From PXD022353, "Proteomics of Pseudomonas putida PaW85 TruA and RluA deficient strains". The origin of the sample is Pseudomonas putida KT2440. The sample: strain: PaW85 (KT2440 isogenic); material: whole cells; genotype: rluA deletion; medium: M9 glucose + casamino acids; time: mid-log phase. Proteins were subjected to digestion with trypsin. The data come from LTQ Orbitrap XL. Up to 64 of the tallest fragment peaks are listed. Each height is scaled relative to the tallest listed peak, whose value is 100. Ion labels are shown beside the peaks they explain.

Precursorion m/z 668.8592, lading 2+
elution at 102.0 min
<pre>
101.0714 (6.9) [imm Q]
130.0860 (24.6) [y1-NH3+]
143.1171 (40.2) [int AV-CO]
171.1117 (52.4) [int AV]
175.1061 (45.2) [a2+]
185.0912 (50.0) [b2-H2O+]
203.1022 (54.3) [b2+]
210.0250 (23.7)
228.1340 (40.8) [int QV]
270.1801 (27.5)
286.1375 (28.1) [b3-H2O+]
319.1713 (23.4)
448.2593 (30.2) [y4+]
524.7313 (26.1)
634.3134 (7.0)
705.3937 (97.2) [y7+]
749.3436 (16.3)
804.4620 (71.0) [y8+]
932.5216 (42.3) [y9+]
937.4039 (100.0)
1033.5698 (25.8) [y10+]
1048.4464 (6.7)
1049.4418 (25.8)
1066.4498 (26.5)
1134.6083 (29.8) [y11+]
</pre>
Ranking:
1. TTTTQVSAVGMIK | 99%
Modified residues: none; Precursor mass error: -2.2 ppm; Protein match: Flagellar hook-associated protein 2 (fliD, Q88ES7); Species: Pseudomonas putida; Observed mass: 1335.704 Da; Stretches of unproven order: S7-V9, G10-K13